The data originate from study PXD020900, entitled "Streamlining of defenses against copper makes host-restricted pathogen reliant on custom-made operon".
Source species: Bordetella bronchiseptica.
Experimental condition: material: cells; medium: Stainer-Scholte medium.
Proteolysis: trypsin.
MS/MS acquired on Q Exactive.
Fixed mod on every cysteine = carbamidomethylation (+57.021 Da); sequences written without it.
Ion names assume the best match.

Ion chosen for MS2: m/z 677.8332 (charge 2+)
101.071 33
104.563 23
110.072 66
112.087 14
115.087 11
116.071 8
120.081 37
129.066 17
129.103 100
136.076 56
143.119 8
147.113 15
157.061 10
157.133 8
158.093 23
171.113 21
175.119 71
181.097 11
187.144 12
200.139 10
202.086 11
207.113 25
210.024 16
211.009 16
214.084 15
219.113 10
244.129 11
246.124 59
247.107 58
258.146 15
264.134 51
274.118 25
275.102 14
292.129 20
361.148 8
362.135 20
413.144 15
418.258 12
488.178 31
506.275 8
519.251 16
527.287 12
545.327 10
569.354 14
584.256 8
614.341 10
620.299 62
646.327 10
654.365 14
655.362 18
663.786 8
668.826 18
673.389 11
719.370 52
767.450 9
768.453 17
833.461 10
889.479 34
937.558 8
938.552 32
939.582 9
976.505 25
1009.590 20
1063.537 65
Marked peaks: y1 (175.119) | y4 (519.251) | y5 (620.299) | y6 (719.370) | y8 (889.479) | y9 (976.505) | y10 (1063.537) | b2 (292.129) | y1-NH3 (158.093) | b2-H2O (274.118) | b2-NH3 (275.102) | b3-H2O (361.148) | b3-NH3 (362.135) | a1 (101.071) | a2 (264.134) | p-H2O++ (668.826) | internal SGL (258.146) | imm(R-NH3) (112.087) | imm(Y) (136.076)
Possible peptides:
#1 QYSSGLVTSQER [high, 99%]
Molecular formula: C56H91N17O22
Theoretical neutral mass: 1353.6525 Da
Explained intensity: 42%
Source protein: DNA-directed RNA polymerase subunit beta' (rpoC, Q7WRD8)
Species: Bordetella bronchiseptica
Order not shown by the fragments: Q1-Y2, G5-L6, S9-E11